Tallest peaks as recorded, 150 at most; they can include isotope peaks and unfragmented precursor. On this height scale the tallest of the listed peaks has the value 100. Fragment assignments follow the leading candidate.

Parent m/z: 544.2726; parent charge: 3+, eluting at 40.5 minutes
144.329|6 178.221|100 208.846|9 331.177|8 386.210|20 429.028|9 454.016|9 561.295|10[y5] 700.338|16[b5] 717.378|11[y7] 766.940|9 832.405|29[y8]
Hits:
  RK[GG]GDEVDGVDEVAK	probable, 90%
Calculated mass: 1629.7958 Da
Precursor error: +0.1 ppm
Intensity explained: 28%
Cleavages seen: 4 of 13
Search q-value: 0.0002
Observed mass: 1629.796 Da

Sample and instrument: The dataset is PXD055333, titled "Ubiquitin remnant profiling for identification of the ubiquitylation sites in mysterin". In terms of species, the sample is from Homo sapiens. The protein sample was treated with trypsin for digestion. MS2 spectra: HCD, acquired on Orbitrap Fusion Lumos.